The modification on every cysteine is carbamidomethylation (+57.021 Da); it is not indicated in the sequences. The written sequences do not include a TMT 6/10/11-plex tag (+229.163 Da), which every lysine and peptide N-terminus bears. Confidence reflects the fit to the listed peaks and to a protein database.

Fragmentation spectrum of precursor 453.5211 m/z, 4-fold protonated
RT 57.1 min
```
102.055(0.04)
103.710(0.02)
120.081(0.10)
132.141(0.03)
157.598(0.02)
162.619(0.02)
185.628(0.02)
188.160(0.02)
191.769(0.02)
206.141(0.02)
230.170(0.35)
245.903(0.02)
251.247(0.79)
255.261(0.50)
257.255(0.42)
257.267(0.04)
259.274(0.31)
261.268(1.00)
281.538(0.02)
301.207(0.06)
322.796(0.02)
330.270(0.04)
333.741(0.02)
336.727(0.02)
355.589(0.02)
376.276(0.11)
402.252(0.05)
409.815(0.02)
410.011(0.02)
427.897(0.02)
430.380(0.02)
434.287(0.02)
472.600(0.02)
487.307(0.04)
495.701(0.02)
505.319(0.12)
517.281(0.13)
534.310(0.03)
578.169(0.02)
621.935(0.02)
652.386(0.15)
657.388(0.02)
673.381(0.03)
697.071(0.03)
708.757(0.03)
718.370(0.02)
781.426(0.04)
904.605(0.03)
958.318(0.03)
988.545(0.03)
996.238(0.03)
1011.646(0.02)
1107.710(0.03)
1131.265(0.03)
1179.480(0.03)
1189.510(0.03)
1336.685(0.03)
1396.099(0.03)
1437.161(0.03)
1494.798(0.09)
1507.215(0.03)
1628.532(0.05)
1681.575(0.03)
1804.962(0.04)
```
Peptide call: ATDRKEFEK (confidence 99%)
Modified residues: only the fixed ones
Elemental formula: C72[13C]12H138N17[15N]3O23
Calculated mass: 1810.0557 Da
Error: -0.2 ppm
Bond coverage: 8 of 8
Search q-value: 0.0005
Neutral mass: 1810.055 Da
Fragment matches: 102.055 [E immonium] | 120.081 [F immonium] | 230.170 [tag ion] | 301.207 [b1] | 376.276 [y1] | 402.252 [b2] | 487.307 [y2-H2O] | 505.319 [y2] | 517.281 [b3] | 652.386 [y3] | 673.381 [b4] | 781.426 [y4]

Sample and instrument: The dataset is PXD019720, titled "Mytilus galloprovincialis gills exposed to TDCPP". The sample is from Mytilus galloprovincialis. Conditions of this sample: run type: fraction series; material: gills; mixed conditions: control, solvent control (acetone) and TDCPP 10 µg/L at 7 and 28 days; extract: high pH reversed-phase peptide fraction; fraction: fraction 5. For digestion, trypsin was used. Instrument: LTQ Orbitrap Elite.